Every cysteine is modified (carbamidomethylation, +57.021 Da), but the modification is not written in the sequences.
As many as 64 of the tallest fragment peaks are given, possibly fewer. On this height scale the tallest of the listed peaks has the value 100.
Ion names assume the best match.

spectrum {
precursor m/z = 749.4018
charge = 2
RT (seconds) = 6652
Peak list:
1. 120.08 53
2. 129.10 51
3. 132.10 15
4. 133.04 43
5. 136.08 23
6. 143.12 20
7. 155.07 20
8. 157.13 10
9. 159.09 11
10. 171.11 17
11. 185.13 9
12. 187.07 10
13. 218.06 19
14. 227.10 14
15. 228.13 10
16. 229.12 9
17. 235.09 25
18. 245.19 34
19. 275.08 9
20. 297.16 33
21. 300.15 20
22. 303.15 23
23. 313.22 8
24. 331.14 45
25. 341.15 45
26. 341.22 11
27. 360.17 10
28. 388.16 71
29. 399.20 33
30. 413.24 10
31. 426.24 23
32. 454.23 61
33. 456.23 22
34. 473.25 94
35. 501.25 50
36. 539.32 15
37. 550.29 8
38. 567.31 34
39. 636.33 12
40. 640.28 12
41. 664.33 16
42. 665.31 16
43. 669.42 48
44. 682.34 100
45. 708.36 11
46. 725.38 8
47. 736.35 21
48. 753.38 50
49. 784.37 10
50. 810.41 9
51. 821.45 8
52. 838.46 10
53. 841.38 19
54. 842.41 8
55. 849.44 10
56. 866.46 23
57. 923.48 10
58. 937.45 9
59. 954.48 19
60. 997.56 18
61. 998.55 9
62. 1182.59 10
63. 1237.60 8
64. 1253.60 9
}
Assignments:
ion	m/z
y1	132.10
y2	245.19
y9	997.56
b2	171.11
b3	331.14
b4	388.16
b5	501.25
b8	841.38
b9	954.48
b11	1182.59
y4-H2O	413.24
b9-NH3	937.45
a2	143.12
a3	303.15
a4	360.17
a5	473.25
internal IDA	300.15
internal PEN	341.15
internal NLI	341.22
internal IPEN	454.23
internal PENLI	567.31
internal PENLID	682.34
imm C(cam)	133.04
Assignment: GLCGIPENLIDALL (0.99)
Elemental formula: C66H112N16O21S; Calculated monoisotopic mass: 1496.7909 Da; Intensity explained: 52%; Bond coverage: 9 of 13; Protein: Succinyl-CoA:3-ketoacid coenzyme A transferase 1, mitochondrial (OXCT1, P55809); Residues: 65-78; Protein's organism: Homo sapiens; Specificity: one end was not made by the enzyme; Order taken from the database: G1-L2, P6-N8, I10-D11

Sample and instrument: Source species: Homo sapiens. Sample details: material: frontal cortex; clinical group: Alzheimer's disease. Protein cleavage by Lys-N. Spectra were recorded on Orbitrap Eclipse using HCD fragmentation.